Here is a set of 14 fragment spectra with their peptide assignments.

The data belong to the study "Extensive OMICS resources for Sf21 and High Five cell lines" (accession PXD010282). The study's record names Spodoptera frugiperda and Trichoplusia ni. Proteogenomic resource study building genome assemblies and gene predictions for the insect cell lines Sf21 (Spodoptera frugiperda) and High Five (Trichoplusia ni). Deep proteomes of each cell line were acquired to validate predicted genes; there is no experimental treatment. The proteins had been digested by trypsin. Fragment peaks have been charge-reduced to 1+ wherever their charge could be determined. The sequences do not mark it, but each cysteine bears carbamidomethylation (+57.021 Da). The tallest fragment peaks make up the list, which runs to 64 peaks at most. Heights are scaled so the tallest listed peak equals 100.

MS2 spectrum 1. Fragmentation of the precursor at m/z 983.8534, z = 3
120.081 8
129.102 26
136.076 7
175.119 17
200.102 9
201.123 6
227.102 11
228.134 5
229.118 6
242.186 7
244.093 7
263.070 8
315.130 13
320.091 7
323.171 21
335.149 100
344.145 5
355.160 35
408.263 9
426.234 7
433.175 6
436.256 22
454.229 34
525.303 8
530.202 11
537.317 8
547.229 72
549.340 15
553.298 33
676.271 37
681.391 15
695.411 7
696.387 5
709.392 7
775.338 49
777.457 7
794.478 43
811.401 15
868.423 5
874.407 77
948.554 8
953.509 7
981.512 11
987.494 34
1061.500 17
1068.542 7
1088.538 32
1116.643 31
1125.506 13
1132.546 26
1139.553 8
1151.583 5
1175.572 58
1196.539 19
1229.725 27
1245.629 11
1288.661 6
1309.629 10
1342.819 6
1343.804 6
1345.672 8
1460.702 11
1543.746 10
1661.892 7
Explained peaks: 175.119 -> y1+, 335.149 -> y2+, 547.229 -> y4+, 676.271 -> y5+, 775.338 -> y6+, 874.407 -> y7+, 987.494 -> y8+, 1088.538 -> y9+, 1175.572 -> y10+, 1288.661 -> y11+, 1345.672 -> y12+, 1460.702 -> y13+, 242.186 -> b2+, 695.411 -> b6+, 794.478 -> b7+, 948.554 -> b9+, 1116.643 -> b11+, 1229.725 -> b12+, 1342.819 -> b13+, 1661.892 -> b16+, 530.202 -> y4-NH3+, 1543.746 -> y14-CH4SO+, 777.457 -> b7-NH3+, 201.123 -> LS internal, 227.102 -> PE internal, 228.134 -> QV internal, 229.118 -> VE internal, 263.070 -> M[+15.9949]D internal, 320.091 -> M[+15.9949]DG internal, 323.171 -> PGPA internal, 355.160 -> PEQ internal, 433.175 -> IM[+15.9949]DG internal, 436.256 -> PGPAI internal, 454.229 -> PEQV internal, 549.340 -> PGPAII internal, 553.298 -> PEQVV internal
Ranked matches:
  LKPEQVVPGPAIIM[+15.9949]DGLSTIVVEPDCR (confident)
Modifications: oxidation on M14
Molecular formula: C129H217N33O41S2
Calculated monoisotopic mass: 2948.5351 Da
Error: +1.1 ppm

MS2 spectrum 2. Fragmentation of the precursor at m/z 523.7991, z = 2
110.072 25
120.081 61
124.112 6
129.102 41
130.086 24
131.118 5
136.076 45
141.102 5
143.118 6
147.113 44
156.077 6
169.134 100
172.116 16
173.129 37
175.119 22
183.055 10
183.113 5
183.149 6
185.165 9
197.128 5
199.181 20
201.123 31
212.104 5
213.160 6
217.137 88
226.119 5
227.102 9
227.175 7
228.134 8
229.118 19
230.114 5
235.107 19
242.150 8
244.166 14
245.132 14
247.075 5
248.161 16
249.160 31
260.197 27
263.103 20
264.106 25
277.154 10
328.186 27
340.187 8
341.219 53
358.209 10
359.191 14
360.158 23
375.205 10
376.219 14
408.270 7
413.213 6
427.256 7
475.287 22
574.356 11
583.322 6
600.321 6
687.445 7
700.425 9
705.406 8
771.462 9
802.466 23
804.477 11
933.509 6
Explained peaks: 147.113 -> y1+, 248.161 -> y2+, 376.219 -> y3+, 475.287 -> y4+, 574.356 -> y5+, 687.445 -> y6+, 802.466 -> y7+, 933.509 -> y8+, 245.132 -> b2+, 360.158 -> b3+, 129.102 -> y1-H2O+, 130.086 -> y1-NH3+, 358.209 -> y3-H2O+, 359.191 -> y3-NH3+, 217.137 -> a2+, 328.186 -> DLV internal, 427.256 -> DLVV internal
Ranked matches:
  LMDLVVQTK (confident)
Modifications: none
Molecular formula: C46H83N11O14S
Calculated monoisotopic mass: 1045.5842 Da
Error: -0.5 ppm

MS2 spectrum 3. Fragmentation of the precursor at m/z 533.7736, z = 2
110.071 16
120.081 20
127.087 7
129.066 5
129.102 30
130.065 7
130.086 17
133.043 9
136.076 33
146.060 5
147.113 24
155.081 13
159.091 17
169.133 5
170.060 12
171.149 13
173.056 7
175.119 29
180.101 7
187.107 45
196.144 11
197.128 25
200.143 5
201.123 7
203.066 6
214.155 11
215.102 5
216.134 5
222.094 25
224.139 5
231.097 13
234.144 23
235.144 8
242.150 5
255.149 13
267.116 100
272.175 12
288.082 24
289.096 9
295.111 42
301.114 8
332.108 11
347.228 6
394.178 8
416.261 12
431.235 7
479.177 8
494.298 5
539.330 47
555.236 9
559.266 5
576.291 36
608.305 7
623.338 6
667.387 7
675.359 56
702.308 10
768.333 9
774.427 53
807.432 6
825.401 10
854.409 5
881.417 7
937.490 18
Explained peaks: 147.113 -> y1+, 234.144 -> y2+, 347.228 -> y3+, 494.298 -> y4+, 623.338 -> y5+, 825.401 -> y7+, 242.150 -> b2+, 129.102 -> y1-H2O+, 130.086 -> y1-NH3+, 216.134 -> y2-H2O+, 224.139 -> b2-H2O+, 555.236 -> b5-H2O+, 702.308 -> b6-H2O+, 214.155 -> a2+, 120.081 -> immonium F
Ranked matches:
  QLSDEFISK (confident)
Modifications: none
Molecular formula: C47H75N11O17
Calculated monoisotopic mass: 1065.5342 Da
Error: -1.5 ppm

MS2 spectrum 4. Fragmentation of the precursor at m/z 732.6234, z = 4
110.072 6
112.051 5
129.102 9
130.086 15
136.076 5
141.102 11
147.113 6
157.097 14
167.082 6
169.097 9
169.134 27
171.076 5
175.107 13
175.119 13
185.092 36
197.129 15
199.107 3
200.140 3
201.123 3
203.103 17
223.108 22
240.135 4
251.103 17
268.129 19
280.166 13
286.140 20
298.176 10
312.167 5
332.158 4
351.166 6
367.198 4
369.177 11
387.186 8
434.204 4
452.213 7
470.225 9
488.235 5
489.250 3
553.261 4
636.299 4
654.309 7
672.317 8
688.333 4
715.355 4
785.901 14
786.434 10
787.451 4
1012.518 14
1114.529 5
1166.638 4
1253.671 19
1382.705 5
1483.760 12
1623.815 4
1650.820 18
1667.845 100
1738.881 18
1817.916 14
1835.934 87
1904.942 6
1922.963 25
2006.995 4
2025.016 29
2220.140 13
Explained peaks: 175.119 -> y1+, 1166.638 -> y11+, 1253.671 -> y12+, 1382.705 -> y13+, 1483.760 -> y14+, 785.901 -> y15++, 1667.845 -> y16+, 1738.881 -> y17+, 1835.934 -> y18+, 1922.963 -> y19+, 1012.518 -> y20++, 2220.140 -> y22+, 203.103 -> b2+, 1650.820 -> y16-NH3+, 1817.916 -> y18-H2O+, 1904.942 -> y19-H2O+, 2006.995 -> y20-NH3+, 185.092 -> b2-H2O+, 286.140 -> b3-H2O+, 387.186 -> b4-H2O+, 488.235 -> b5-H2O+, 175.107 -> a2+, 129.102 -> VG-CO internal, 141.102 -> PA-CO internal, 157.097 -> VG internal, 169.097 -> PA internal, 169.134 -> PV-CO internal, 197.129 -> PV internal, 199.107 -> TP internal, 201.123 -> VT internal, 280.166 -> TPV-H2O internal, 298.176 -> TPV internal, 110.072 -> immonium H
Ranked matches:
  TTTTTTTPVTSPAPSTESHSRPTGTVVGR (confident)
Modifications: none
Molecular formula: C121H203N37O47
Calculated monoisotopic mass: 2926.4632 Da
Error: +0.4 ppm

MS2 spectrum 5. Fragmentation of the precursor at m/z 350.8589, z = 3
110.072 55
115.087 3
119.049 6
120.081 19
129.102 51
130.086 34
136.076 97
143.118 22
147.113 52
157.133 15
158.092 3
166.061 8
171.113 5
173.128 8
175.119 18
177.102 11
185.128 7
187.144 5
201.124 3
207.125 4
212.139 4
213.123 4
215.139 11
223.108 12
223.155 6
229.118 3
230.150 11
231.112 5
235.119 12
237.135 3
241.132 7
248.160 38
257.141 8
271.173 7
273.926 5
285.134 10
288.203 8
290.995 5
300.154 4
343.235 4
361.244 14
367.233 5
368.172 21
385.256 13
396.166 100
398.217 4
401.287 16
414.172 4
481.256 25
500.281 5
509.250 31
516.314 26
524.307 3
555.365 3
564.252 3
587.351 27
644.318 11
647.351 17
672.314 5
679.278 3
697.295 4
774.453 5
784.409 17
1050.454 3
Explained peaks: 147.113 -> y1+, 248.160 -> y2+, 361.244 -> y3+, 524.307 -> y4+, 774.453 -> y6+, 129.102 -> y1-H2O+, 130.086 -> y1-NH3+, 230.150 -> y2-H2O+, 343.235 -> y3-H2O+, 396.166 -> b3-H2O+, 509.250 -> b4-H2O+, 672.314 -> b5-H2O+, 187.144 -> LT-CO internal, 215.139 -> LT internal, 257.141 -> FH-CO internal, 285.134 -> FH internal, 398.217 -> FHI internal, 110.072 -> immonium H, 120.081 -> immonium F, 136.076 -> immonium Y
Ranked matches:
  EFHIYLTK (confident)
Modifications: none
Molecular formula: C51H75N11O13
Calculated monoisotopic mass: 1049.5546 Da
Error: +0.3 ppm

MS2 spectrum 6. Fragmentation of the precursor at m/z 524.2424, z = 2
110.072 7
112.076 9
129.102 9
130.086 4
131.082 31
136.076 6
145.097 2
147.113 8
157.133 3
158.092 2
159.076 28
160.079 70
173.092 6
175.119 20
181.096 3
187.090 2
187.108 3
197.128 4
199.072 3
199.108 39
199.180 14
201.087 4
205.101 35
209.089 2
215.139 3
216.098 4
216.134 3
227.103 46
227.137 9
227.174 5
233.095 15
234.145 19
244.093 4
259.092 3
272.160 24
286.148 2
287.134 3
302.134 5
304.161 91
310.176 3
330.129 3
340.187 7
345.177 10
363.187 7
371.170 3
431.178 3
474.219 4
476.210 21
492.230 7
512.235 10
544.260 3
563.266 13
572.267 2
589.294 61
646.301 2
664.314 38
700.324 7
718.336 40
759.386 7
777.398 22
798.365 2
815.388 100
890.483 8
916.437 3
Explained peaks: 175.119 -> y1+, 304.161 -> y2+, 476.210 -> y4+, 589.294 -> y5+, 718.336 -> y6+, 815.388 -> y7+, 916.437 -> y8+, 233.095 -> b2+, 158.092 -> y1-NH3+, 286.148 -> y2-H2O+, 287.134 -> y2-NH3+, 700.324 -> y6-H2O+, 798.365 -> y7-NH3+, 205.101 -> a2+, 181.096 -> TP-H2O internal, 199.108 -> TP internal, 227.103 -> PE internal, 340.187 -> PEL internal, 512.235 -> PELGD internal
Ranked matches:
  MTPELGDER (confident)
Modifications: none
Molecular formula: C42H70N12O17S
Calculated monoisotopic mass: 1046.4703 Da
Error: -0.0 ppm

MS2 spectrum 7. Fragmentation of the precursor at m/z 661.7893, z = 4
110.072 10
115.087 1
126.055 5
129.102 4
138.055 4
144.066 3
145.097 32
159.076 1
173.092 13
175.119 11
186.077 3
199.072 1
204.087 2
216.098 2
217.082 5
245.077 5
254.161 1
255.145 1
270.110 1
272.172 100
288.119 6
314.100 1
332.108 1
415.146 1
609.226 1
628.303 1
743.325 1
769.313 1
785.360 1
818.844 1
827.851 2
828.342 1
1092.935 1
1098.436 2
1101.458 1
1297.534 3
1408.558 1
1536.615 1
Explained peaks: 175.119 -> y1+, 272.172 -> y2+, 628.303 -> y6+, 743.325 -> y7+, 173.092 -> b2+, 288.119 -> b3+, 818.844 -> b15++, 254.161 -> y2-H2O+, 255.145 -> y2-NH3+, 270.110 -> b3-H2O+, 145.097 -> a2+, 199.072 -> ES-H2O internal, 216.098 -> TN internal, 217.082 -> ES internal, 245.077 -> DE internal, 314.100 -> DES-H2O internal, 332.108 -> DES internal, 110.072 -> immonium H
Ranked matches:
  TADESTNTQQAQSHHQHDGPSDPR (probable)
Modifications: none
Molecular formula: C104H158N38O44
Calculated monoisotopic mass: 2643.1294 Da
Error: -0.5 ppm

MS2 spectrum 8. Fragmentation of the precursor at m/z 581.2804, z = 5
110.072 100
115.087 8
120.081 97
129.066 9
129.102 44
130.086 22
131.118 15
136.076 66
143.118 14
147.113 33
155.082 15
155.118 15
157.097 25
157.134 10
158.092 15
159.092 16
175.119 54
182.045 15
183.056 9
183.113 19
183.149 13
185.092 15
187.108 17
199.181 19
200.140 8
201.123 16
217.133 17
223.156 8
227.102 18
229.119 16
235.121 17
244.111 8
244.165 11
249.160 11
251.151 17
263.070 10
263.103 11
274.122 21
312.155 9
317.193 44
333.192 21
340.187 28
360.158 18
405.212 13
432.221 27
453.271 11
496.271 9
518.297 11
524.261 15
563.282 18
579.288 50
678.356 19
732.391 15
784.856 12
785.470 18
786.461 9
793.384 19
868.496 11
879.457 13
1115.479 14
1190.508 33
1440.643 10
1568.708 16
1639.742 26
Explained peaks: 175.119 -> y1+, 317.193 -> y3+, 432.221 -> y4+, 579.288 -> y5+, 678.356 -> y6+, 793.384 -> y7+, 274.122 -> b2+, 524.261 -> b4+, 1190.508 -> b10+, 1440.643 -> b12+, 1568.708 -> b14+, 784.856 -> b14++, 1639.742 -> b15+, 158.092 -> y1-NH3+, 496.271 -> a4+, 129.066 -> AG internal, 201.123 -> DL-CO internal, 223.156 -> LH-CO internal, 229.119 -> DL internal, 235.121 -> HP internal, 251.151 -> LH internal, 263.103 -> FD internal, 110.072 -> immonium H, 120.081 -> immonium F
Ranked matches:
  LCLHPHDMADLHAGALGQATDVFDAAR (probable)
Modifications: only the fixed ones
Molecular formula: C124H192N38O39S2
Calculated monoisotopic mass: 2901.3650 Da
Error: +0.2 ppm

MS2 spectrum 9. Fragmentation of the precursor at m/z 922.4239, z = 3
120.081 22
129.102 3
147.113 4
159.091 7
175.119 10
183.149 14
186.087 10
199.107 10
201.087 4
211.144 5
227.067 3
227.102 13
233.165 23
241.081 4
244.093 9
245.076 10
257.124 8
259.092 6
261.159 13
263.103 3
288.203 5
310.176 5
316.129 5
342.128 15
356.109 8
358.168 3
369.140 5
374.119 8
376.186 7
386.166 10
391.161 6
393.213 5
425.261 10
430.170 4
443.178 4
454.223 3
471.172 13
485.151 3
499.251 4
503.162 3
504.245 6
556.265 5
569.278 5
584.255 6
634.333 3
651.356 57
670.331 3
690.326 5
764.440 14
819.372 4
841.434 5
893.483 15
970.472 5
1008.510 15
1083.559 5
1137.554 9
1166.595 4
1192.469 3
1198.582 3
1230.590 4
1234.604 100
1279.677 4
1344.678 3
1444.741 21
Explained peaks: 175.119 -> y1+, 288.203 -> y2+, 425.261 -> y3+, 651.356 -> y5+, 764.440 -> y6+, 893.483 -> y7+, 1008.510 -> y8+, 1137.554 -> y9+, 569.278 -> y9++, 1234.604 -> y10+, 1444.741 -> y12+, 261.159 -> b2+, 376.186 -> b3+, 504.245 -> b4+, 690.326 -> b5+, 819.372 -> b6+, 1192.469 -> b9+, 634.333 -> y5-NH3+, 233.165 -> a2+, 183.149 -> PL-CO internal, 199.107 -> EP-CO internal, 211.144 -> PL internal, 227.067 -> ED-H2O internal, 227.102 -> EP internal, 241.081 -> EE-H2O internal, 244.093 -> DQ internal, 245.076 -> ED internal, 259.092 -> EE internal, 263.103 -> FD internal, 316.129 -> WE internal, 342.128 -> PED internal, 356.109 -> EED-H2O internal, 374.119 -> EED internal, 391.161 -> FDQ internal, 430.170 -> DQW internal, 471.172 -> DEEP internal, 503.162 -> EEDE internal, 584.255 -> PEDEL internal, 120.081 -> immonium F, 159.091 -> immonium W
Ranked matches:
  LFDQWEEDEEPLPEDELPEHLR (confident)
Modifications: none
Molecular formula: C123H177N29O44
Calculated monoisotopic mass: 2764.2504 Da
Error: -0.2 ppm

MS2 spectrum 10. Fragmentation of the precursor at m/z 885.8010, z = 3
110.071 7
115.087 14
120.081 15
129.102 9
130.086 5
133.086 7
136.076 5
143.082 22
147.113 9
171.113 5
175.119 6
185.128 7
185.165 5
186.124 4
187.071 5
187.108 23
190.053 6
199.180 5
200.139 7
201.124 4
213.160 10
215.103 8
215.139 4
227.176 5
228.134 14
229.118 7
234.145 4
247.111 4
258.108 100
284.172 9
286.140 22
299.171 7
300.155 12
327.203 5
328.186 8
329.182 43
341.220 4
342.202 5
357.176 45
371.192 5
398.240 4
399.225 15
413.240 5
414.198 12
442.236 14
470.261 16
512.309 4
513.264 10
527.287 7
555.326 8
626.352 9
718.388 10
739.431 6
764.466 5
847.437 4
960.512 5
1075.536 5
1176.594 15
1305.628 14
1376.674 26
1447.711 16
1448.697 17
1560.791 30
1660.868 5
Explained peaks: 147.113 -> y1+, 284.172 -> y2+, 442.236 -> y4+, 555.326 -> y5+, 718.388 -> y6+, 847.437 -> y7+, 960.512 -> y8+, 1075.536 -> y9+, 1176.594 -> y10+, 1305.628 -> y11+, 1376.674 -> y12+, 1447.711 -> y13+, 1560.791 -> y14+, 143.082 -> b2+, 258.108 -> b3+, 357.176 -> b4+, 470.261 -> b5+, 129.102 -> y1-H2O+, 130.086 -> y1-NH3+, 115.087 -> a2+, 329.182 -> a4+, 171.113 -> AV internal, 185.128 -> LA internal, 185.165 -> VI-CO internal, 187.071 -> AD internal, 187.108 -> DV-CO internal, 199.180 -> II-CO internal, 200.139 -> VQ-CO internal, 201.124 -> LS internal, 213.160 -> VI internal, 215.103 -> DV internal, 227.176 -> II internal, 228.134 -> VQ internal, 229.118 -> ID internal, 286.140 -> ADV internal, 299.171 -> AVQ internal, 300.155 -> IDA internal, 327.203 -> VQV internal, 328.186 -> DVI internal, 341.220 -> QVL internal, 342.202 -> IID internal, 398.240 -> AVQV internal, 399.225 -> ADVI internal, 413.240 -> IIDA internal, 414.198 -> DAVQ internal, 110.071 -> immonium H, 136.076 -> immonium Y
Ranked matches:
  AADVIIDAVQVLAAETDLEYLSAHK (confident)
Modifications: none
Molecular formula: C118H191N29O40
Calculated monoisotopic mass: 2654.3803 Da
Error: +0.3 ppm

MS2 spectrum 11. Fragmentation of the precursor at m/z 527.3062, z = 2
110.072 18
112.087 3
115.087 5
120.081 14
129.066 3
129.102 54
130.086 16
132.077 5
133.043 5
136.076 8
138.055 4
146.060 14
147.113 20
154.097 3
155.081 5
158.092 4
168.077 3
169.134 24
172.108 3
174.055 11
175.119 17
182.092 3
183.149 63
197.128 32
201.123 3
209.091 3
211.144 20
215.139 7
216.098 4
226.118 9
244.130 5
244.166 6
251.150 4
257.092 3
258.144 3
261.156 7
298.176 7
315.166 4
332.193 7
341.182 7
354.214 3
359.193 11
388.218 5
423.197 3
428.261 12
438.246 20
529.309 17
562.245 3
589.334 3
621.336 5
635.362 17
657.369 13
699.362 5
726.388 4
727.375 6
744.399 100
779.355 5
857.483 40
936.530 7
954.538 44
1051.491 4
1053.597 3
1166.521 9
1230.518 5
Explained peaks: 175.119 -> y1+, 428.261 -> y4+, 529.309 -> y5+, 657.369 -> y6+, 744.399 -> y7+, 857.483 -> y8+, 954.538 -> y9+, 197.128 -> b2+, 158.092 -> y1-NH3+, 354.214 -> y3-NH3+, 726.388 -> y7-H2O+, 727.375 -> y7-NH3+, 936.530 -> y9-H2O+, 169.134 -> a2+, 155.081 -> GP internal, 183.149 -> PI-CO internal, 201.123 -> IS internal, 211.144 -> PI internal, 216.098 -> SQ internal, 298.176 -> PIS internal, 112.087 -> immonium R-NH3
Ranked matches:
  VPISQTGPVR (confident)
Modifications: none
Molecular formula: C46H80N14O14
Calculated monoisotopic mass: 1052.5978 Da
Error: +0.0 ppm

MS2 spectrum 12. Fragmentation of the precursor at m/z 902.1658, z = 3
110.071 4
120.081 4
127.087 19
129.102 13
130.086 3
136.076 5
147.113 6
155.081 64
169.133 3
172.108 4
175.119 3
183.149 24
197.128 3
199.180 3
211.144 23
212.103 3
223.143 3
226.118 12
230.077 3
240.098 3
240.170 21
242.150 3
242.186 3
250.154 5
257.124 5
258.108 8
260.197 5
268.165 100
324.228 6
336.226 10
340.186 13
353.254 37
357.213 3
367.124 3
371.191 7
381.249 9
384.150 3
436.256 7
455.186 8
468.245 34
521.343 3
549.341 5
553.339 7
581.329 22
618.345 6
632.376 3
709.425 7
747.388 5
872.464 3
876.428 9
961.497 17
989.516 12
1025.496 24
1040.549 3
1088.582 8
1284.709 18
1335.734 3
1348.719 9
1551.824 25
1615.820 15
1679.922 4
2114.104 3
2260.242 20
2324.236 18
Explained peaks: 147.113 -> y1+, 260.197 -> y2+, 618.345 -> y5+, 747.388 -> y6+, 876.428 -> y7+, 989.516 -> y8+, 1088.582 -> y9+, 1284.709 -> y11+, 1615.820 -> y14+, 872.464 -> y15++, 2114.104 -> y18+, 2324.236 -> y20+, 155.081 -> b2+, 268.165 -> b3+, 381.249 -> b4+, 129.102 -> y1-H2O+, 130.086 -> y1-NH3+, 242.186 -> y2-H2O+, 1551.824 -> y14-CH4SO+, 1679.922 -> y15-CH4SO+, 2260.242 -> y20-CH4SO+, 250.154 -> b3-H2O+, 127.087 -> a2+, 240.170 -> a3+, 353.254 -> a4+, 169.133 -> PV-CO internal, 183.149 -> PL-CO internal, 197.128 -> PV internal, 211.144 -> PL internal, 240.098 -> EQ-H2O internal, 242.150 -> QI internal, 258.108 -> EQ internal, 324.228 -> PLI internal, 340.186 -> PIE internal, 371.191 -> IEQ internal, 468.245 -> PIEQ internal, 581.329 -> PIEQI internal, 709.425 -> PIEQIK internal
Ranked matches:
  GPLIPIEQIKPSM[+15.9949]PVVIEETQELK (confident)
Modifications: oxidation on M13
Molecular formula: C122H206N28O38S
Calculated monoisotopic mass: 2703.4769 Da
Error: -0.5 ppm

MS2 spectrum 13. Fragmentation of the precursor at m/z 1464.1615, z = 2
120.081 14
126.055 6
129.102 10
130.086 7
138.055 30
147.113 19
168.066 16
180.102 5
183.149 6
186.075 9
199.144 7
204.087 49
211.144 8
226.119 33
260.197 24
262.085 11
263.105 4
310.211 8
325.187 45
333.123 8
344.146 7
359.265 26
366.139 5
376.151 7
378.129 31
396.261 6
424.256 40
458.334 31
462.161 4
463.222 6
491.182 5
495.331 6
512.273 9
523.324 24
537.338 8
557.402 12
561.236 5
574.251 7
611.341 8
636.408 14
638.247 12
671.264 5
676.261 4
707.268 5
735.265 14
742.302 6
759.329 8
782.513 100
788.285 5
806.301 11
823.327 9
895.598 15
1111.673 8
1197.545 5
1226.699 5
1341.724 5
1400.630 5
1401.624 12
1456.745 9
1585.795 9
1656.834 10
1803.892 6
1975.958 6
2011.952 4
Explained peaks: 147.113 -> y1+, 260.197 -> y2+, 359.265 -> y3+, 458.334 -> y4+, 557.402 -> y5+, 782.513 -> y7+, 895.598 -> y8+, 1111.673 -> y10+, 1226.699 -> y11+, 1341.724 -> y12+, 1456.745 -> y13+, 1585.795 -> y14+, 1656.834 -> y15+, 1803.892 -> y16+, 1975.958 -> y18+, 263.105 -> b2+, 378.129 -> b3+, 638.247 -> b5+, 823.327 -> b7+, 129.102 -> y1-H2O+, 130.086 -> y1-NH3+, 574.251 -> b5-CH4SO+, 735.265 -> b6-NH3+, 759.329 -> b7-CH4SO+, 806.301 -> b7-NH3+, 183.149 -> LP-CO internal, 199.144 -> VV internal, 211.144 -> LP internal, 226.119 -> PQ internal, 262.085 -> M[+15.9949]N internal, 325.187 -> PQV internal, 333.123 -> M[+15.9949]NA internal, 344.146 -> DDL internal, 376.151 -> DLM[+15.9949] internal, 424.256 -> PQVV internal, 491.182 -> DDLM[+15.9949] internal, 523.324 -> PQVVV internal, 636.408 -> PQVVVL internal, 120.081 -> immonium F
Ranked matches:
  FDDLM[+15.9949]NAEGDFAEDDDSELPQVVVLK (confident)
Modifications: oxidation on M5
Molecular formula: C126H191N29O49S
Calculated monoisotopic mass: 2926.3066 Da
Error: +0.6 ppm

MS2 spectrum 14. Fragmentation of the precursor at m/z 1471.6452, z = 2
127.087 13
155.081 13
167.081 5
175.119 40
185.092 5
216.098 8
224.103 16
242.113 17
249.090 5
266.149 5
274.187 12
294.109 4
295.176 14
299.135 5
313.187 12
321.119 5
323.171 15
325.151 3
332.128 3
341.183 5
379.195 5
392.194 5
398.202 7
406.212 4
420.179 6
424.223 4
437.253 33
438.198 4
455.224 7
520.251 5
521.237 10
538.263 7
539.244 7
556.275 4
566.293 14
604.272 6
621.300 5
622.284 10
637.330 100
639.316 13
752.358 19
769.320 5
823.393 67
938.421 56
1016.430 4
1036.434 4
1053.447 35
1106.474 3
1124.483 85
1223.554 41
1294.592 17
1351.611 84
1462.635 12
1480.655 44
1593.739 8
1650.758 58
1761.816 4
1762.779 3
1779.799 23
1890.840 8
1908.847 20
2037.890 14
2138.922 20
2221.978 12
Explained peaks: 175.119 -> y1+, 274.187 -> y2+, 437.253 -> y3+, 566.293 -> y4+, 637.330 -> y5+, 752.358 -> y6+, 823.393 -> y7+, 938.421 -> y8+, 1053.447 -> y9+, 1124.483 -> y10+, 1223.554 -> y11+, 1294.592 -> y12+, 1351.611 -> y13+, 1480.655 -> y14+, 1593.739 -> y15+, 1650.758 -> y16+, 1779.799 -> y17+, 1908.847 -> y18+, 2037.890 -> y19+, 2138.922 -> y20+, 155.081 -> b2+, 242.113 -> b3+, 341.183 -> b4+, 455.224 -> b5+, 556.275 -> b6+, 1462.635 -> b14+, 1106.474 -> y10-H2O+, 1762.779 -> y17-NH3+, 1890.840 -> y18-H2O+, 2221.978 -> y21-CH4SO+, 224.103 -> b3-H2O+, 323.171 -> b4-H2O+, 438.198 -> b5-NH3+, 538.263 -> b6-H2O+, 539.244 -> b6-NH3+, 639.316 -> b7-H2O+, 1016.430 -> b10-H2O+, 127.087 -> a2+, 313.187 -> a4+, 167.081 -> PS-H2O internal, 185.092 -> PS internal, 216.098 -> NT internal, 249.090 -> TM[+15.9949] internal, 398.202 -> PSVN internal
Ranked matches:
  GPSVNTTM[+15.9949]TEEEGLEGAVADDADAEYVR (confident)
Modifications: oxidation on M8
Molecular formula: C120H188N32O52S
Calculated monoisotopic mass: 2941.2771 Da
Error: -0.4 ppm